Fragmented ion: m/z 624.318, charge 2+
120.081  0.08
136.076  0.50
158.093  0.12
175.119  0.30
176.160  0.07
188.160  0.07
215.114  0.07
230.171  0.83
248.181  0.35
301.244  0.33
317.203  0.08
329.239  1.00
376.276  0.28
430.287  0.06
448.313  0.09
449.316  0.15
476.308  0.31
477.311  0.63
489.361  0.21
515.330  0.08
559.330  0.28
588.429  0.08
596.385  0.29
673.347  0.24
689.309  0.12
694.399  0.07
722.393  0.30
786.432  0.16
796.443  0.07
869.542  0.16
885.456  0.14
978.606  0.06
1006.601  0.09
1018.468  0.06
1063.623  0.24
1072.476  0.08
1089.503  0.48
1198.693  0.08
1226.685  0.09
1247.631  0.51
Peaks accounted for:
y1 +R 175.12
y5 689.31
b1 +[TMT6plex]-S 317.20
b2 +L 430.29
b3 +E 559.33
b4 +Y 722.39
b5 +Y 885.46
y1-NH3 158.09
y2-NH3 215.11
a4 694.40
prec 1247.63
imm Y 136.08
cleaved tag 230.17
Leading candidate: [TMT6plex]-SLEYYMGR 99%
Modified residues: a TMT 6/10/11-plex tag on the N-terminus | Formula: C53[13C]4H87N12[15N]O16S | Theoretical neutral mass: 1246.6219 Da | Matched intensity: 37% | Bonds covered: 6 of 7 | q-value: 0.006 | Precursor neutral mass: 1246.621 Da | Order not fixed by the main ion series: M6-G7

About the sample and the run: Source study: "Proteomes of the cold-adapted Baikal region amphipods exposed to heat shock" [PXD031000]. Conditions of this sample: organism: Eulimnogammarus verrucosus; material: whole body; mixed conditions: heat shock (24.6 °C, 24 h), control 6 °C before and after exposition, pooled reference. The proteins had been digested by trypsin. Measurements were performed with Q Exactive as the instrument. These are deconvoluted peaks, so an ion of higher charge, the precursor included, can appear at its 1+ m/z.